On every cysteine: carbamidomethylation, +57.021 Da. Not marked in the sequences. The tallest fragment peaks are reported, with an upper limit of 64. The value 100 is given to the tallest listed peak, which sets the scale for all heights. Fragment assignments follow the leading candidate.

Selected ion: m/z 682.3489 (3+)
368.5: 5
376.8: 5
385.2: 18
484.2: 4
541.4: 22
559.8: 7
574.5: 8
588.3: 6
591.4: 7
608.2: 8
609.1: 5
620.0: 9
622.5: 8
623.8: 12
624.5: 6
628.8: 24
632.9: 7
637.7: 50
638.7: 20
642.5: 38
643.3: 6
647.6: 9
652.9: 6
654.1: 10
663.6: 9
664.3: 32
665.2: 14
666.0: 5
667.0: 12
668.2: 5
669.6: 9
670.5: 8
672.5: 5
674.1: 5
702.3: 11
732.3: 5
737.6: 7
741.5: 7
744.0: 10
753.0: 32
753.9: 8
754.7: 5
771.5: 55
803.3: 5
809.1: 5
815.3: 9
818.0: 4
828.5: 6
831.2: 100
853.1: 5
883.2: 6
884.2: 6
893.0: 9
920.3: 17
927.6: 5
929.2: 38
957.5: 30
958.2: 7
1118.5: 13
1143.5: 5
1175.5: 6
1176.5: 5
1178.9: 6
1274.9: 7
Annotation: 385.2 -> y4; 541.4 -> y5; 559.8 -> b9^2; 588.3 -> b10^2; 620.0 -> b16^3; 624.5 -> y6-H2O; 637.7 -> b11^2; 642.5 -> y6; 643.3 -> y6 isotope; 702.3 -> b12^2; 744.0 -> b13-H2O^2; 753.0 -> b13^2; 771.5 -> y7; 831.2 -> b14^2; 893.0 -> y16^2; 920.3 -> b16-H2O^2; 927.6 -> y9; 929.2 -> b16^2; 957.5 -> b17^2 or y17-H2O^2; 1118.5 -> b9; 1175.5 -> b10; 1176.5 -> b10 isotope
Possible peptides:
  LFLDHFESEGVETRPVGL [0.99]
Theoretical neutral mass: 2044.0266 Da | Mass error: -0.8 ppm | Intensity explained: 59% | Backbone bonds with an ion: 8 of 17 | Measured neutral mass: 2044.025 Da

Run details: Organism of origin: Verticillium longisporum. The study compares the secreted proteins (exoproteome) of the vascular plant pathogen Verticillium longisporum grown in different media, including non-plant media, pectin-rich simulated xylem medium and xylem sap extracted from Brassica napus. Pre-grown mycelium was shifted into each medium for four days, and supernatant proteins were analysed by gel-based label-free LC-MS/MS. Conditions of this sample: strain: Vl43; material: culture supernatant (exoproteome); medium: simulated xylem medium; time: 4 days in test medium after 4 days pre-culture. The protease used was trypsin. These are CID spectra acquired on LTQ Orbitrap Velos. Low-resolution MS/MS; allow 0.5 m/z on fragment masses.